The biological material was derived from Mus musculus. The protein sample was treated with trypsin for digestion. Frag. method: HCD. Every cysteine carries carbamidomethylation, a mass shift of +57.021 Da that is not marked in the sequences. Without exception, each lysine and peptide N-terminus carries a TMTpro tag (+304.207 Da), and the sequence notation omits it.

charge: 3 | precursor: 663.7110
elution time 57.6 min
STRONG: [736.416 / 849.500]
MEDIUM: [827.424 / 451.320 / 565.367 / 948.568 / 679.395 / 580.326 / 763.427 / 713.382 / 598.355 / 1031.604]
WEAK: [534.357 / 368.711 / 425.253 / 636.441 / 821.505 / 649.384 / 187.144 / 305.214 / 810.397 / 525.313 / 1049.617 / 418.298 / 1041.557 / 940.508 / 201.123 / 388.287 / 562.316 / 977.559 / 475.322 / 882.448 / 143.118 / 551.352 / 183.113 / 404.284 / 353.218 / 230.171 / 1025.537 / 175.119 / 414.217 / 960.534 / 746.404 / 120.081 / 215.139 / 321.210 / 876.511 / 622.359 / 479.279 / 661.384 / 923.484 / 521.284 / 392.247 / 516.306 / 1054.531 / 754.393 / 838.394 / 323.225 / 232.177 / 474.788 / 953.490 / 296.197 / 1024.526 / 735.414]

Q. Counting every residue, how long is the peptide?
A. Residue count: 13.

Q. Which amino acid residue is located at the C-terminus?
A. Lysine, K.

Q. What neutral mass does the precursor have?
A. The m/z less the proton mass (1.00728), all multiplied by 3, is 1988.111 Da.

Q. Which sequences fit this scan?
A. SSTVGLVTLNDM[+15.9949]K
Assignment confidence: 99%

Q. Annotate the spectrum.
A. 183.113 internal-TV-H2O, 187.144 internal-TL-CO, 201.123 internal-TV, 215.139 internal-TL, 305.214 whole tag, 392.247 b1, 414.217 y4++, 451.320 y1, 479.279 b2, 521.284 y6++, 534.357 y2-CH4SO, 562.316 b3-H2O, 580.326 b3, 598.355 y2, 649.384 y3-CH4SO, 661.384 b4-H2O, 679.395 b4, 713.382 y3, 736.416 b5, 763.427 y4-CH4SO, 810.397 y4-NH3, 821.505 a6, 827.424 y4, 849.500 b6, 876.511 y5-CH4SO, 923.484 y5-NH3, 940.508 y5, 948.568 b7, 977.559 y6-CH4SO, 1024.526 y6-NH3, 1031.604 b8-H2O, 1041.557 y6, 1049.617 b8